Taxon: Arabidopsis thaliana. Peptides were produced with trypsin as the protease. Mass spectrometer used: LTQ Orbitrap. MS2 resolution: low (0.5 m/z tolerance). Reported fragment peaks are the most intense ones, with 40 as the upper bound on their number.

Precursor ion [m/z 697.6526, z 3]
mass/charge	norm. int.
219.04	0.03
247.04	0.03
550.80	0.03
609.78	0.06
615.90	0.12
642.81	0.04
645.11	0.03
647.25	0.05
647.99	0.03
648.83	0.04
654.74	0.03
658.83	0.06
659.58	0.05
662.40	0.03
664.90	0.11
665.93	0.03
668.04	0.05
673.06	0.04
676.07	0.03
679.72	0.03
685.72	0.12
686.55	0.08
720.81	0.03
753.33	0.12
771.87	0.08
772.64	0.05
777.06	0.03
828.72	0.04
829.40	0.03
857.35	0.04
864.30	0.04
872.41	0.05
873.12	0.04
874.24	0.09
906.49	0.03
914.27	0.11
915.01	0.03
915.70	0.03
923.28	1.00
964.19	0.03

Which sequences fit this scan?
FVTSNGVNGDLGS(ph)PKFEDK
Assignment confidence: very high
Alternative assignments: nothing close

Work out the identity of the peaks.
247.04 = b2, 550.80 = y9^2+, 615.90 = b13-H3PO4^2+ or y17^3+, 771.87 = y14^2+, 872.41 = y16^2+, 874.24 = y17-H3PO4^2+, 914.27 = y17-H2O^2+ or y17-NH3^2+, 915.70 = b17^2+, 923.28 = y17^2+

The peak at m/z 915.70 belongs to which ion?
m/z 915.70: b17^2+, the first 17 residues (FVTSNGVNGDLGSPKFE), charge 2+.

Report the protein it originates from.
Transcription factor bHLH130 (BHLH130, Q66GR3), residues 48 to 66; the same sequence is also encoded elsewhere (other genes: 1).